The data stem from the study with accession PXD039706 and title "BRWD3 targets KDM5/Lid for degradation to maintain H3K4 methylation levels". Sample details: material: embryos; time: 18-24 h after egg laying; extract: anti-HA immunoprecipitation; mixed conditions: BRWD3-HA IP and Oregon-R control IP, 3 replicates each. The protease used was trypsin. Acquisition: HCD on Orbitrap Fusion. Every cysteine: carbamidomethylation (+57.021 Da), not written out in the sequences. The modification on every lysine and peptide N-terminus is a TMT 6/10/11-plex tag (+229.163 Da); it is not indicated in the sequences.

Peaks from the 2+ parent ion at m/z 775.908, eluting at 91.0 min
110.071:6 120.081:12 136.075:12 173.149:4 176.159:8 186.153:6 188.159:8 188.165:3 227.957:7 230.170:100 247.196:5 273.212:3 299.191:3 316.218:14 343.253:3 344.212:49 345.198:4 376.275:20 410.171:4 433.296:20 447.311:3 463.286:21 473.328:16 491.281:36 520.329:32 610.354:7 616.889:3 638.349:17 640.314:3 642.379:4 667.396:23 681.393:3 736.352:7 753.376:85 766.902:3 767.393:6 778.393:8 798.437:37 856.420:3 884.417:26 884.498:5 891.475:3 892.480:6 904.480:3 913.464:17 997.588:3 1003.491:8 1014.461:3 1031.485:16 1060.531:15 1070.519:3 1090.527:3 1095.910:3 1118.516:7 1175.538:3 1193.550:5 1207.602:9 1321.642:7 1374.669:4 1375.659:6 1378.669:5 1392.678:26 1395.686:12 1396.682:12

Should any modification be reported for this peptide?
No modifications to list.

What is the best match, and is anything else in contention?
NFFDMFSGK
Estimated confidence: 0.99

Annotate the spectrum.
ion	m/z
F immonium	120.081
whole tag	230.170
a1	316.218
b1	344.212
y1	376.275
int(FFD)	410.171
y2	433.296
a2	463.286
b2	491.281
y3	520.329
a3	610.354
b3	638.349
y4	667.396
b4-NH3	736.352
b4	753.376
precursor-H2O²⁺	766.902
precursor-NH3²⁺	767.393
y5	798.437
a5	856.420
b5	884.417
y6	913.464
a6	1003.491
b6-NH3	1014.461
b6	1031.485
y7	1060.531
a7	1090.527
b7	1118.516
b8	1175.538
y8	1207.602

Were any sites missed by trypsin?
None present.

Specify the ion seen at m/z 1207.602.
The annotation at m/z 1207.602 is y8, which stands for the last 8 residues (FFDMFSGK), charge 1+.

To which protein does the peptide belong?
Hydroxysteroid dehydrogenase-like protein 2 (Hsdl2, Q9VB10), residues 369 to 377.